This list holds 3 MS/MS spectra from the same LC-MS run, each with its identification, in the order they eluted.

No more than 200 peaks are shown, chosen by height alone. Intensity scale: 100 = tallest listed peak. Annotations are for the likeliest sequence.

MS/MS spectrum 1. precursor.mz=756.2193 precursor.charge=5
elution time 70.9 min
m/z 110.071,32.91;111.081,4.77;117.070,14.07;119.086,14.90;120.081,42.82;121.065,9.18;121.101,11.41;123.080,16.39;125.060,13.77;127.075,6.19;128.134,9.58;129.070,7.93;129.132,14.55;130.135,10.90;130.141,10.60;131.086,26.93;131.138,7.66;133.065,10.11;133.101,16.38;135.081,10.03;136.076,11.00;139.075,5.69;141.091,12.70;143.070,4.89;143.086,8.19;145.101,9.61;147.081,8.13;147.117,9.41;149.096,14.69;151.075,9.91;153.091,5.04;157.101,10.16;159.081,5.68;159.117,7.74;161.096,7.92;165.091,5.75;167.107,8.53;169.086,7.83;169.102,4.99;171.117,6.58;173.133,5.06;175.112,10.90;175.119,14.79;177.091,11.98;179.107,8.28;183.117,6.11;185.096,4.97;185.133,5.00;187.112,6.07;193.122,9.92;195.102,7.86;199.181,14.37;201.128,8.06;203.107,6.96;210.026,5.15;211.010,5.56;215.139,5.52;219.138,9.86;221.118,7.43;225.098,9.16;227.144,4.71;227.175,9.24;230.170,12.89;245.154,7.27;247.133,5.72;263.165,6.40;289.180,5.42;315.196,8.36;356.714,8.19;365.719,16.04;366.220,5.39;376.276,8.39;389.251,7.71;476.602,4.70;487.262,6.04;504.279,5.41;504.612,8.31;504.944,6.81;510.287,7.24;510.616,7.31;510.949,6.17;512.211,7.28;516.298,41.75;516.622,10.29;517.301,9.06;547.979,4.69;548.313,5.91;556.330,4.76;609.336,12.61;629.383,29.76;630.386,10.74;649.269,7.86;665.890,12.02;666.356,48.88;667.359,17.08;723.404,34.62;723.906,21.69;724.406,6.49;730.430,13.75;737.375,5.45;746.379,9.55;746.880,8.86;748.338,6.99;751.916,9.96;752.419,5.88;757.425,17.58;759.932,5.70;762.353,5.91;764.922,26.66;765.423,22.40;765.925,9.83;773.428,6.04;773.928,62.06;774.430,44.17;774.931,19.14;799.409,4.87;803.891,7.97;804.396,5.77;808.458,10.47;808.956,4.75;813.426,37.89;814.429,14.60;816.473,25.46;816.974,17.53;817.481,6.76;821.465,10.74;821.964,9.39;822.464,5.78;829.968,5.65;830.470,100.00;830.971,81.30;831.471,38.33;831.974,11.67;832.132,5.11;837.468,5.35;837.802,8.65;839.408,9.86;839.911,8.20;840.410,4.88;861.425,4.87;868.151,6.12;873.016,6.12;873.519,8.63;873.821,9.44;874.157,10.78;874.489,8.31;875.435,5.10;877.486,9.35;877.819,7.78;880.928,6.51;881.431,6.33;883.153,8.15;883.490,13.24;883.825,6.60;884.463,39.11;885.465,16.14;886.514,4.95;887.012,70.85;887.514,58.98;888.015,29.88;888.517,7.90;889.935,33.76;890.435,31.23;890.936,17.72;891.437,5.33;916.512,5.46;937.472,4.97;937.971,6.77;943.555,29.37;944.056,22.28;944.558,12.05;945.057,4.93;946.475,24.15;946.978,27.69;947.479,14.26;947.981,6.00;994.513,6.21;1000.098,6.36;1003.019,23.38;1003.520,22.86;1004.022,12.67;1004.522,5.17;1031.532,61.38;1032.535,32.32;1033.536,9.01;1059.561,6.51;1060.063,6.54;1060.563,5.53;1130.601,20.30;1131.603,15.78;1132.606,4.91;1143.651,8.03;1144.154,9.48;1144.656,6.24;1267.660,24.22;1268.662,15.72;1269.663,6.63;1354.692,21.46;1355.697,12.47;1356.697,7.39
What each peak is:
| m/z | ion |
|---|---|
| 110.07 | imm. H |
| 120.08 | imm. F |
| 128.13 | tag reporter |
| 129.13 | tag reporter |
| 130.14 | tag reporter |
| 130.14 | tag reporter |
| 131.14 | tag reporter |
| 136.08 | imm. Y |
| 175.12 | y1 |
| 199.18 | LI-CO internal |
| 215.14 | LT internal |
| 225.10 | HS internal |
| 227.18 | LI internal |
| 230.17 | tag ion |
| 389.25 | y3 |
| 516.30 | b3 |
| 517.30 | b3 iso1 |
| 609.34 | y5 |
| 629.38 | b4 |
| 630.39 | b4 iso1 |
| 665.89 | b8++ |
| 666.36 | y6 |
| 667.36 | y6 iso1 |
| 723.40 | b9++ |
| 723.91 | b9++ iso1 |
| 724.41 | b9++ iso2 |
| 730.43 | b5 |
| 737.38 | y13-H2O++ |
| 746.38 | y13++ |
| 746.88 | y13++ iso1 |
| 764.92 | b10-H2O++ |
| 765.42 | b10-H2O++ iso1 |
| 765.93 | b10-H2O++ iso2 |
| 773.93 | b10++ |
| 774.43 | b10++ iso1 |
| 774.93 | b10++ iso2 |
| 803.89 | y14++ |
| 804.40 | y14++ iso1 |
| 808.46 | b18+++ |
| 813.43 | y7 |
| 814.43 | y7 iso1 |
| 821.47 | b11-H2O++ |
| 821.96 | b11-H2O++ iso1 |
| 822.46 | b11-H2O++ iso2 |
| 830.47 | b11++ |
| 830.97 | b11++ iso1 |
| 831.47 | b11++ iso2 |
| 831.97 | b11++ iso3 |
| 837.47 | b19+++ |
| 837.80 | b19+++ iso1 |
| 839.41 | y15++ |
| 839.91 | y15++ iso1 |
| 840.41 | y15++ iso2 |
| 880.93 | y16-H2O++ |
| 881.43 | y16-H2O++ iso1 |
| 883.15 | b20+++ |
| 883.49 | b20+++ iso1 |
| 883.83 | b20+++ iso2 |
| 884.46 | y8 |
| 885.47 | y8 iso1 |
| 887.01 | b12++ |
| 887.51 | b12++ iso1 |
| 888.02 | b12++ iso2 |
| 888.52 | b12++ iso3 |
| 889.94 | y16++ |
| 890.44 | y16++ iso1 |
| 890.94 | y16++ iso2 |
| 891.44 | y16++ iso3 |
| 937.47 | y17-H2O++ |
| 937.97 | y17-NH3++ |
| 943.56 | b13++ |
| 944.06 | b13++ iso1 |
| 944.56 | b13++ iso2 |
| 945.06 | b13++ iso3 |
| 946.48 | y17++ |
| 946.98 | y17++ iso1 |
| 947.48 | y17++ iso2 |
| 947.98 | y17++ iso3 |
| 994.51 | y18-NH3++ |
| 1000.10 | b14++ |
| 1003.02 | y18++ |
| 1003.52 | y18++ iso1 |
| 1004.02 | y18++ iso2 |
| 1004.52 | y18++ iso3 |
| 1031.53 | y9 |
| 1032.54 | y9 iso1 |
| 1033.54 | y9 iso2 |
| 1059.56 | y19++ |
| 1060.06 | y19++ iso1 |
| 1060.56 | y19++ iso2 |
| 1130.60 | y10 |
| 1131.60 | y10 iso1 |
| 1132.61 | y10 iso2 |
| 1143.65 | b17++ |
| 1144.15 | b17++ iso1 |
| 1144.66 | b17++ iso2 |
| 1267.66 | y11 |
| 1268.66 | y11 iso1 |
| 1269.66 | y11 iso2 |
| 1354.69 | y12 |
| 1355.70 | y12 iso1 |
| 1356.70 | y12 iso2 |
Call: [TMT6plex]-ASQLTNEK[TMT6plex]DTLILITADHSHVFAFGGYTLR
Assignment confidence: very high
Chemical formula: C165[13C]8H272N42[15N]2O50 | Monoisotopic mass: 3776.0303 Da | Bonds covered: 23 of 29 | Precursor neutral mass: 3776.060 Da | Residues the ladder does not order: A1-Q3, N6-K8, G26-Y27, T28-L29

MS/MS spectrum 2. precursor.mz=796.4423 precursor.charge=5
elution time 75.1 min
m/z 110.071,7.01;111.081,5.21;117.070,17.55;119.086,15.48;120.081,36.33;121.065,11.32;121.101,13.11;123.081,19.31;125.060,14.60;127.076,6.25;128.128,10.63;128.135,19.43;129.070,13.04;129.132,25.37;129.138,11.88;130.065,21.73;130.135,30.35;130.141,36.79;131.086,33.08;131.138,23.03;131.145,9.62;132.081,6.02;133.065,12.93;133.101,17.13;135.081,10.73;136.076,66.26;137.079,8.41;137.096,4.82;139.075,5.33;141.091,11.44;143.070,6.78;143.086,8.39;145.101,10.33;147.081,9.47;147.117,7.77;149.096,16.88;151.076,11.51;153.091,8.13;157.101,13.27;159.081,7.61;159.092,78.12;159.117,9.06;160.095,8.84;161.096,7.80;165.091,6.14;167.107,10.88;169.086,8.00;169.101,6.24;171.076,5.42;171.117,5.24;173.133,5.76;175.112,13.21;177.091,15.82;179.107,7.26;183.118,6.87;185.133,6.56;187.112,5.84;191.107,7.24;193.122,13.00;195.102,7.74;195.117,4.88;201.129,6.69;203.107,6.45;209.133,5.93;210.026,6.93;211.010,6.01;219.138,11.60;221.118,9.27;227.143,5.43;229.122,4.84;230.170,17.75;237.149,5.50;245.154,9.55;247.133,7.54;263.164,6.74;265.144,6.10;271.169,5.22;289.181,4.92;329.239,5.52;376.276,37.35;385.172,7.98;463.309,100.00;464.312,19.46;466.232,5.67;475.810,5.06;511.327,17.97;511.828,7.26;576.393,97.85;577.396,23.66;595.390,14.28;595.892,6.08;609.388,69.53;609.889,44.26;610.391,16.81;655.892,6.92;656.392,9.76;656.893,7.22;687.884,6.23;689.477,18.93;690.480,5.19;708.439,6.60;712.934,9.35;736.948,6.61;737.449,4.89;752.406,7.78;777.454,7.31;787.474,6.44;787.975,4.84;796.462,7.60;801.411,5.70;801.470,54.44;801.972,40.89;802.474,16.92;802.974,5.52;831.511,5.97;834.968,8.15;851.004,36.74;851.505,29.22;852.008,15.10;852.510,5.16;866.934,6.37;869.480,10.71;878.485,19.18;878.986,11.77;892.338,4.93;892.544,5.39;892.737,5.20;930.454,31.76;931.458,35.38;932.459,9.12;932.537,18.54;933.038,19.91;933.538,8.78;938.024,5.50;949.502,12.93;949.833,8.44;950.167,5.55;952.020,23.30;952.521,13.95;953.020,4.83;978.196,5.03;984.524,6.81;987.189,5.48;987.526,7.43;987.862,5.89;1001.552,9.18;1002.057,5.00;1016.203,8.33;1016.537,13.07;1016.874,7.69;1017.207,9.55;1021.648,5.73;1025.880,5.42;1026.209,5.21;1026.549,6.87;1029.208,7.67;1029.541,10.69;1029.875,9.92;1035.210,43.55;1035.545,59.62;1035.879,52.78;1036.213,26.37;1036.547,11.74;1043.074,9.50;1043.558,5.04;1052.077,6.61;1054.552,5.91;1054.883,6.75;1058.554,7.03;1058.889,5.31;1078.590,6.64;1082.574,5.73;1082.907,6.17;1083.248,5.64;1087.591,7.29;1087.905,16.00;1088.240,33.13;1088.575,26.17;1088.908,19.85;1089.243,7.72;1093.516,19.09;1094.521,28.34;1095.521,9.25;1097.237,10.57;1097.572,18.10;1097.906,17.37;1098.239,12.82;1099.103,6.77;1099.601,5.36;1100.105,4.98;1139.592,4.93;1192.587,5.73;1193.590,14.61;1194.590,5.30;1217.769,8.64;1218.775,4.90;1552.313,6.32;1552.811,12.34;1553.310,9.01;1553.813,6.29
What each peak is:
| m/z | ion |
|---|---|
| 120.08 | imm. F |
| 128.13 | tag reporter |
| 128.14 | tag reporter |
| 129.13 | tag reporter |
| 129.14 | tag reporter |
| 130.14 | tag reporter |
| 130.14 | tag reporter |
| 131.14 | tag reporter |
| 131.15 | tag reporter |
| 136.08 | imm. Y |
| 137.08 | imm. Y iso1 |
| 159.09 | imm. W |
| 160.10 | imm. W iso1 |
| 230.17 | tag ion |
| 329.24 | b1 |
| 376.28 | y1 |
| 385.17 | PTGE internal |
| 463.31 | y2 |
| 464.31 | y2 iso1 |
| 475.81 | b4++ |
| 511.33 | b5++ |
| 511.83 | b5++ iso1 |
| 576.39 | y3 |
| 577.40 | y3 iso1 |
| 609.39 | b7++ |
| 609.89 | b7++ iso1 |
| 610.39 | b7++ iso2 |
| 689.48 | y4 |
| 690.48 | y4 iso1 |
| 708.44 | b9++ |
| 736.95 | b10++ |
| 737.45 | b10++ iso1 |
| 801.47 | b11++ |
| 801.97 | b11++ iso1 |
| 802.47 | b11++ iso2 |
| 802.97 | b11++ iso3 |
| 851.00 | b12++ |
| 851.51 | b12++ iso1 |
| 852.01 | b12++ iso2 |
| 852.51 | b12++ iso3 |
| 932.54 | b13++ |
| 933.04 | b13++ iso1 |
| 933.54 | b13++ iso2 |
| 949.50 | b22+++ |
| 949.83 | b22+++ iso1 |
| 950.17 | b22+++ iso2 |
| 984.52 | y16++ |
| 987.19 | b23+++ |
| 987.53 | b23+++ iso1 |
| 987.86 | b23+++ iso2 |
| 1016.20 | b24+++ |
| 1016.54 | b24+++ iso1 |
| 1016.87 | b24+++ iso2 |
| 1017.21 | b24+++ iso3 |
| 1021.65 | b5 |
| 1035.21 | b25+++ |
| 1035.55 | b25+++ iso1 |
| 1035.88 | b25+++ iso2 |
| 1036.21 | b25+++ iso3 |
| 1097.24 | b26+++ |
| 1097.57 | b26+++ iso1 |
| 1097.91 | b26+++ iso2 |
| 1098.24 | b26+++ iso3 |
| 1099.10 | b16++ |
| 1099.60 | b16++ iso1 |
| 1100.11 | b16++ iso2 |
| 1139.59 | y18++ |
| 1217.77 | b7 |
| 1218.78 | b7 iso1 |
| 1552.31 | b25++ |
| 1552.81 | b25++ iso1 |
| 1553.31 | b25++ iso2 |
| 1553.81 | b25++ iso3 |
Call: [TMT6plex]-VTYK[TMT6plex]APVPTGEVYFADSFDRGSLSGWILSK[TMT6plex]
Assignment confidence: very high
Chemical formula: C177[13C]12H288N39[15N]3O51 | Monoisotopic mass: 3977.1547 Da | Bonds covered: 19 of 29 | Precursor neutral mass: 3977.175 Da | Residues the ladder does not order: T2-K4, P6-V7, P8-T9, A15-D16, S17-S22

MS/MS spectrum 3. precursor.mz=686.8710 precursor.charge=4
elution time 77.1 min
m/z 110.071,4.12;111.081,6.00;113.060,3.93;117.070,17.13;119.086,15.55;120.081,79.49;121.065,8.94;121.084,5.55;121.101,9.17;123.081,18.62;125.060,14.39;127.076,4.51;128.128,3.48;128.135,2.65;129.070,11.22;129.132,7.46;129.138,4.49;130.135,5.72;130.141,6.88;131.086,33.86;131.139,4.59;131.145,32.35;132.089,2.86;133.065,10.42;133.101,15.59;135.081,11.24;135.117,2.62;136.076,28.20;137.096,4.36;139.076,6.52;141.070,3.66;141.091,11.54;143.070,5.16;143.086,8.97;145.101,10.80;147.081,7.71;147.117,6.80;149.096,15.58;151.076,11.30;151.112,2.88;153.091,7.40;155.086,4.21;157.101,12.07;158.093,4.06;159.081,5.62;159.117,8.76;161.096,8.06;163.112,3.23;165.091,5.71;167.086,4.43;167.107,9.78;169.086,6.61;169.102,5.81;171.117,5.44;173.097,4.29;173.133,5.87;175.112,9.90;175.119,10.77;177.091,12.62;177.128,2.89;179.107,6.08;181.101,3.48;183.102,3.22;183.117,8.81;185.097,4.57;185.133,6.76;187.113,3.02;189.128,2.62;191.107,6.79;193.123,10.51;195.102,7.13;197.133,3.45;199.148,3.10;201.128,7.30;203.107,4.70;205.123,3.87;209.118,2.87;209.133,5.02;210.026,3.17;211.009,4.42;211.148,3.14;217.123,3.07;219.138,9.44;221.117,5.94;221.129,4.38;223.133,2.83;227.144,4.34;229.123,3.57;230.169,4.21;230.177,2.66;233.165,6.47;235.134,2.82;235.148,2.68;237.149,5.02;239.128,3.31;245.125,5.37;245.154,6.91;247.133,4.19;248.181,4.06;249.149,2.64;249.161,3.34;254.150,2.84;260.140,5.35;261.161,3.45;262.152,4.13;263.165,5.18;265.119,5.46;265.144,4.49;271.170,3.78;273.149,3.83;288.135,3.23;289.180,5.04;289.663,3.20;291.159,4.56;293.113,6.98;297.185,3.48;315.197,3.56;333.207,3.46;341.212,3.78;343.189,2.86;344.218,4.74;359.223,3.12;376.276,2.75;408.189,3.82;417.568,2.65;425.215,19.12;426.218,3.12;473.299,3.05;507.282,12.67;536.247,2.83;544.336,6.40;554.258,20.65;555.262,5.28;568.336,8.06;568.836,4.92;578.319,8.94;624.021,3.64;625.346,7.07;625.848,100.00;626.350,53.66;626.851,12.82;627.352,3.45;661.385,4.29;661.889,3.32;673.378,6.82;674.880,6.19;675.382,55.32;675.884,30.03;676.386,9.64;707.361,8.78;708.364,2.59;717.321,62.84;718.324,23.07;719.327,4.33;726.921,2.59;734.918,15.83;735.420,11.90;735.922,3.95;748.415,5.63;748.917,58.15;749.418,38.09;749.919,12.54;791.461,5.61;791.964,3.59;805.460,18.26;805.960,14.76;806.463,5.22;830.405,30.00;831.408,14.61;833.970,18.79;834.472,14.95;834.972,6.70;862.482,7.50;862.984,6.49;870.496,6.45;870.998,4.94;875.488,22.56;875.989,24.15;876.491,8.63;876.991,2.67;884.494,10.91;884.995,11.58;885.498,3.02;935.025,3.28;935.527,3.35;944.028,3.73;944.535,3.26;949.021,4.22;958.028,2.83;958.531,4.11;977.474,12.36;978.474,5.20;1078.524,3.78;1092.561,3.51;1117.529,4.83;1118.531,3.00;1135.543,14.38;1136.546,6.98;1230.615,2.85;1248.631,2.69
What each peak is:
| m/z | ion |
|---|---|
| 120.08 | imm. F |
| 121.08 | imm. F iso1 |
| 128.13 | tag reporter |
| 128.14 | tag reporter |
| 129.13 | tag reporter |
| 129.14 | tag reporter |
| 130.14 | tag reporter |
| 130.14 | tag reporter |
| 131.14 | tag reporter |
| 131.15 | tag reporter |
| 136.08 | imm. Y |
| 158.09 | y1-NH3 |
| 175.12 | y1 |
| 233.17 | FL-CO internal |
| 245.13 | y2-NH3 |
| 261.16 | FL internal |
| 262.15 | y2 |
| 265.12 | YE-CO internal |
| 293.11 | YE internal |
| 344.22 | b1 |
| 408.19 | y3-NH3 |
| 425.22 | y3 |
| 426.22 | y3 iso1 |
| 473.30 | K[TMT6plex]D internal |
| 507.28 | b2 |
| 536.25 | y4-H2O |
| 544.34 | AK[TMT6plex]D internal |
| 554.26 | y4 |
| 555.26 | y4 iso1 |
| 568.34 | b6++ |
| 568.84 | b6++ iso1 |
| 578.32 | b3 |
| 625.85 | b7++ |
| 626.35 | b7++ iso1 |
| 626.85 | b7++ iso2 |
| 627.35 | b7++ iso3 |
| 673.38 | EAK[TMT6plex]D internal |
| 675.38 | b8++ |
| 675.88 | b8++ iso1 |
| 676.39 | b8++ iso2 |
| 707.36 | b4 |
| 708.36 | b4 iso1 |
| 717.32 | y5 |
| 718.32 | y5 iso1 |
| 719.33 | y5 iso2 |
| 748.92 | b9++ |
| 749.42 | b9++ iso1 |
| 749.92 | b9++ iso2 |
| 805.46 | b10++ |
| 805.96 | b10++ iso1 |
| 806.46 | b10++ iso2 |
| 830.41 | y6 |
| 831.41 | y6 iso1 |
| 833.97 | b11++ |
| 834.47 | b11++ iso1 |
| 834.97 | b11++ iso2 |
| 875.49 | b12-H2O++ |
| 875.99 | b12-H2O++ iso1 |
| 876.49 | b12-H2O++ iso2 |
| 876.99 | b12-H2O++ iso3 |
| 884.49 | b12++ |
| 885.00 | b12++ iso1 |
| 885.50 | b12++ iso2 |
| 949.02 | b13-H2O++ |
| 958.03 | b13++ |
| 958.53 | b13++ iso1 |
| 977.47 | y7 |
| 978.47 | y7 iso1 |
| 1078.52 | y8 |
| 1117.53 | y9-H2O |
| 1118.53 | y9-H2O iso1 |
| 1135.54 | y9 |
| 1136.55 | y9 iso1 |
| 1230.62 | y10-H2O |
| 1248.63 | y10 |
Call: [TMT6plex]-NYAEAK[TMT6plex]DVFLGTFLYEYSR
Assignment confidence: very high
Chemical formula: C123[13C]8H192N26[15N]2O36 | Monoisotopic mass: 2743.4263 Da | Bonds covered: 17 of 18 | Precursor neutral mass: 2743.455 Da | Residues the ladder does not order: A5-K6

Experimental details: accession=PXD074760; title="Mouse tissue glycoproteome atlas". The specimen is from Mus musculus. Sample conditions: strain: C57BL/6N; material: small intestine; extract: glycopeptide enriched (ZIC-HILIC); sex: 5 male and 5 female mice plus pooled reference in one TMT set. Digestion enzyme: trypsin. Acquired on Orbitrap Exploris 240 with HCD.